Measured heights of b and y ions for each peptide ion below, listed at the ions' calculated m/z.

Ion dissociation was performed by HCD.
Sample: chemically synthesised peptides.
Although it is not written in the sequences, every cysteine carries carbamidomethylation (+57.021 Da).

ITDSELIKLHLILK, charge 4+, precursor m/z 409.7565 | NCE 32
147.1128 95 y1
187.1441 42 y3(2+)
215.1390 30 b2
260.1969 100 y2
312.2156 12 y5(2+)
330.1660 52 b3
368.7576 6 y6(2+)
373.2809 37 y3
417.1980 4 b4
432.8051 45 y7(2+)
474.6291 3 y12(3+)
486.3650 38 y4
489.3471 35 y8(2+)
507.2975 4 b9(2+)
508.3116 3 y13(3+)
545.8892 45 y9(2+)
546.2406 7 b5
575.8270 7 b10(2+)
610.4105 22 y10(2+)
623.4239 54 y5
653.9265 67 y11(2+)
659.3246 2 b6
711.4399 38 y12(2+)
736.5080 74 y6
864.6029 68 y7
900.5037 3 b8
977.6870 33 y8
1090.7711 10 y9

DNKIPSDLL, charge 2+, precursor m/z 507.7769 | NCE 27
132.1019 72 y1
230.0771 12 b2
245.1860 26 y2
328.1741 1 b6(2+)
358.1721 32 b3
360.2129 2 y3
385.6876 23 b7(2+)
442.2296 10 b8(2+)
447.2449 3 y4
471.2562 99 b4
544.2977 84 y5
568.3090 4 b5
655.3409 5 b6
657.3818 11 y6
770.3679 100 b7
785.4767 14 y7
883.4520 41 b8
899.5197 1 y8

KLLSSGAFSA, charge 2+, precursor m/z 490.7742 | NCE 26
177.0870 76 y2
242.1863 3 b2
324.1554 8 y3
329.2001 1 b7(2+)
355.2704 11 b3
402.7343 3 b8(2+)
442.3024 3 b4
446.2504 20 b9(2+)
529.3344 3 b5
539.2460 2 y6
586.3559 5 b6
626.2780 3 y7
657.3930 62 b7
804.4614 100 b8
891.4935 21 b9

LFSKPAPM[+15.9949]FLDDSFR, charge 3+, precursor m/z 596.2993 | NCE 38
175.1190 52 y1
261.1598 37 b2
322.1874 7 y2
348.1918 5 b3
371.2183 19 b7(2+)
409.2194 97 y3
523.7342 4 y8(2+)
524.2463 88 y4
572.2606 87 y9(2+)
639.2733 100 y5
644.3766 18 b6
656.3055 8 y11(2+)
752.3574 67 y6
888.4648 12 b8
899.4258 93 y7
1046.4612 12 y8
1143.5139 26 y9
1214.5510 6 y10
1311.6038 15 y11

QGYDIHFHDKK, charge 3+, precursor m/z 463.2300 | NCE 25
147.1128 25 y1
275.2078 59 y2
337.6847 17 y5(2+)
390.2347 4 y3
406.2141 41 y6(2+)
462.7561 100 y7(2+)
520.2696 65 y8(2+)
527.2936 5 y4
601.8013 27 y9(2+)
621.2885 19 b10(2+)
630.3120 30 y10(2+)
674.3621 30 y5
811.4210 7 y6

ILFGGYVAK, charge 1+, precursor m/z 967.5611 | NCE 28
147.1128 6 y1
218.1499 16 y2
227.1754 13 b2
317.2183 47 y3
480.2816 28 y4
488.2867 17 b5
537.3031 29 y5
594.3246 52 y6
651.3501 77 b6
741.3930 100 y7
750.4185 50 b7
821.4556 25 b8
854.4771 22 y8

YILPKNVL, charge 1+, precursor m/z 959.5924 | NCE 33
277.1547 22 b2
345.2133 4 y3
390.2387 5 b3
473.3082 10 y4
487.2915 3 b4
570.3610 100 y5
615.3865 2 b5
683.4450 19 y6
729.4294 12 b6
828.4978 16 b7

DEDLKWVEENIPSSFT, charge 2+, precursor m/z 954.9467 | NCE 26
120.0655 1 y1
245.0768 1 b2
267.1339 5 y2
354.1660 2 y3
360.1038 6 b3
441.1980 1 y4
473.1878 4 b4
538.2507 100 y5
572.7615 1 b9(2+)
601.2828 2 b5
629.7830 4 b10(2+)
651.3348 5 y6
686.3250 4 b11(2+)
734.8514 1 b12(2+)
765.3777 2 y7
787.3621 4 b6
821.8834 1 b14(2+)
886.4305 12 b7
894.4203 2 y8
895.4176 1 b15(2+)
1015.4731 5 b8
1023.4630 2 y9
1122.5314 1 y10
1144.5157 3 b9
1258.5586 5 b10
1308.6107 1 y11
1371.6427 27 b11
1436.7056 1 y12

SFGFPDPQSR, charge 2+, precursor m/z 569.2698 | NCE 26
235.1077 25 b2
262.1510 1 y2
292.1292 44 b3
350.1747 15 y6(2+)
423.7089 6 y7(2+)
439.1976 9 b4
487.2623 41 y4
525.7538 1 y9(2+)
602.2892 2 y5
651.2773 1 b6
699.3420 100 y6
846.4105 3 y7
903.4319 31 y8

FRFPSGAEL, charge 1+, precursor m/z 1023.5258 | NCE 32
304.1768 53 b2
451.2452 32 b3
573.2878 100 y6
635.3300 6 b5
720.3563 59 y7
763.3886 12 b7
892.4312 61 b8

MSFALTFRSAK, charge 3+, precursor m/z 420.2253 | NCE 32
147.1128 100 y1
218.1499 2 y2
219.0798 13 b2
231.1452 11 y4(2+)
304.6794 2 y5(2+)
305.1819 6 y3
355.2032 14 y6(2+)
411.7452 26 y7(2+)
447.2638 21 y8(2+)
461.2831 7 y4
520.7980 14 y9(2+)
564.3140 9 y10(2+)
608.3515 34 y5
709.3992 99 y6
822.4832 57 y7
893.5203 60 y8
1040.5887 2 y9

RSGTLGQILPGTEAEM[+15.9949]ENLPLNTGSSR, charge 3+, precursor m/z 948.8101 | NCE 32
175.1190 5 y1
244.1404 1 b2
262.1510 3 y2
286.6612 1 b6(2+)
349.1830 2 y3
350.6905 2 b7(2+)
402.2096 1 b4
406.2045 10 y4
407.2325 2 b8(2+)
416.2196 8 y8(2+)
463.7745 1 b9(2+)
472.7616 2 y9(2+)
507.2521 10 y5
515.2936 4 b5
572.3151 3 b6
621.2951 14 y6
691.3754 1 b14(2+)
700.3737 18 b7
734.3792 5 y7
755.8966 1 b15(2+)
813.4577 28 b8
829.4143 1 b16(2+)
831.4319 100 y8
926.5418 73 b9
944.5160 11 y9
950.9571 3 b18(2+)
959.9442 5 y18(2+)
1007.4991 2 b19(2+)
1016.4862 1 y19(2+)
1023.5945 1 b10
1058.5588 10 y10
1080.6160 2 b11
1169.5890 1 b22(2+)
1181.6637 2 b12
1187.6014 7 y11
1310.7063 7 b13
1334.6368 3 y12
1335.6556 2 b26(2+)
1381.7434 4 b14
1463.6794 1 y13
1510.7860 5 b15
1534.7166 1 y14
1821.8284 1 y17
1918.8811 1 y18

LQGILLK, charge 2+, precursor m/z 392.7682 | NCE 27
147.1128 44 y1
242.1499 26 b2
260.1969 24 y2
299.1714 14 b3
373.2809 11 y3
412.2554 9 b4
543.3865 100 y5
671.4450 36 y6

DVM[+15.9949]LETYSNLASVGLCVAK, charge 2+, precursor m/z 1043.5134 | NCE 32
147.1128 5 y1
215.1026 17 b2
218.1499 16 y2
317.2183 5 y3
362.1380 100 b3
475.2221 22 b4
477.2490 28 y4
604.2647 11 b5
647.3545 70 y6
705.3124 13 b6
746.4229 22 y7
833.4550 54 y8
868.3757 4 b7
904.4921 44 y9
1017.5761 21 y10
1131.6190 16 y11
1218.6511 53 y12
1381.7144 38 y13
1482.7621 41 y14
1611.8047 23 y15
1724.8888 4 y16